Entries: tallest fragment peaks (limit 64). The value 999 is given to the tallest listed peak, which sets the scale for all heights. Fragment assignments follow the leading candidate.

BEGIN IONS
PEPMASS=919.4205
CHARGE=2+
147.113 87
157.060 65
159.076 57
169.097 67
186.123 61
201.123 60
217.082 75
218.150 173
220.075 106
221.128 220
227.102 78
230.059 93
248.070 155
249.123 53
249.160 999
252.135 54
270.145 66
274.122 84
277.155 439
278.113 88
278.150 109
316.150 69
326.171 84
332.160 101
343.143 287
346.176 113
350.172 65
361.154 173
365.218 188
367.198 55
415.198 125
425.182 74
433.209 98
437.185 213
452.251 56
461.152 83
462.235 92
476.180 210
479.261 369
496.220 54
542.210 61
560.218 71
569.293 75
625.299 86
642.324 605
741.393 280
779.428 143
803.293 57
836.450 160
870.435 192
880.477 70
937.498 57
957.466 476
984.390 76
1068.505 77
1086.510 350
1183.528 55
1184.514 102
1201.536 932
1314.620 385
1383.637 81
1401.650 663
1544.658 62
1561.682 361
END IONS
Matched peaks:
y1: 147.113
y2: 218.150
y3: 365.218
y4: 479.261
y5: 642.324
y6: 741.393
y7: 870.435
y8: 957.466
y9: 1086.510
y10: 1201.536
y11: 1314.620
y12: 1401.650
y13: 1561.682
b2: 277.155
b3: 437.185
y2-NH3: 201.123
y4-NH3: 462.235
y5-NH3: 625.299
y9-H2O: 1068.505
y10-H2O: 1183.528
y10-NH3: 1184.514
y12-H2O: 1383.637
y13-NH3: 1544.658
a2: 249.160
ES internal: 217.082
C[Carbamidomethyl]S-CO internal: 220.075
C[Carbamidomethyl]S-H2O internal: 230.059
C[Carbamidomethyl]S internal: 248.070
LC[Carbamidomethyl] internal: 274.122
YN internal: 278.113
SLD internal: 316.150
LC[Carbamidomethyl]S-H2O internal: 343.143
LC[Carbamidomethyl]S internal: 361.154
YNF internal: 425.182
DESE internal: 461.152
C[Carbamidomethyl]SLD internal: 476.180
YNFA internal: 496.220
Leading candidate: YLC[Carbamidomethyl]SLDESEVYNFAK (very strong)
Mods: carbamidomethylation on C3; Calculated mass: 1836.8240 Da; Residues the ladder does not order: Y1-L2

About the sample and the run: The analysed material came from Plasmodium berghei anka. Sample conditions: strain: ANKA; extract: anti-HA co-immunoprecipitation.